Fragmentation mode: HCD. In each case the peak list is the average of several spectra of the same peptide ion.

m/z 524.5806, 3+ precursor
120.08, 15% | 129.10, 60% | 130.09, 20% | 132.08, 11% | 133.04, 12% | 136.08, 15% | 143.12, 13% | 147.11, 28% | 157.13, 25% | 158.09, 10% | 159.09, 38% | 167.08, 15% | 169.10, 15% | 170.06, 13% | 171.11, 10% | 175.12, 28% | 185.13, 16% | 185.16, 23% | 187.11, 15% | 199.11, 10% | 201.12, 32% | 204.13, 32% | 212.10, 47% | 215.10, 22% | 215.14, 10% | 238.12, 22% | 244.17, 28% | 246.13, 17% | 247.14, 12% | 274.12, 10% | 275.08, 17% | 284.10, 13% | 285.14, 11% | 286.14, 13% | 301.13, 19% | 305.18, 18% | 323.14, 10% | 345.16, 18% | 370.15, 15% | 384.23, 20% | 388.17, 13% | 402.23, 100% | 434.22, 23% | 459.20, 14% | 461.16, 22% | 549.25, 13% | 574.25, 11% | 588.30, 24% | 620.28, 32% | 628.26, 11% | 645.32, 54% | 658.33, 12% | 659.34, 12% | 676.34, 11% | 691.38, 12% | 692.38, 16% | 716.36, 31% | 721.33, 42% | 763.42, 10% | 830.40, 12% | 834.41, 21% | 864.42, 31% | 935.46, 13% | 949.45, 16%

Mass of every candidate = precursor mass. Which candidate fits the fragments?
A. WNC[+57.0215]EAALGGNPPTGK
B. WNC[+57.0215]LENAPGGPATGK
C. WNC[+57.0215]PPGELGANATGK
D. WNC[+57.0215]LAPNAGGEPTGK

D
How many b and y ions does each candidate match? 6 for A, 6 for B, 5 for C and 11 for D.

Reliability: 99%
Fragment annotation:
* 129.10 = y1-18
* 130.09 = y1-17
* 133.04 = Imm-C(cam)
* 147.11 = y1
* 159.09 = Imm-W
* 187.11 = y2-17
* 204.13 = y2
* 284.10 = b2-17
* 286.14 = y6-17(2+)
* 301.13 = b2
* 305.18 = y3
* 345.16 = int C[+57.0215]LA
* 384.23 = y4-18
* 388.17 = int NC[+57.0215]L
* 402.23 = y4
* 459.20 = int NC[+57.0215]LA
* 461.16 = b3
* 574.25 = b4
* 588.30 = y6
* 628.26 = b5-17
* 645.32 = y7
* 716.36 = y8
* 830.40 = y9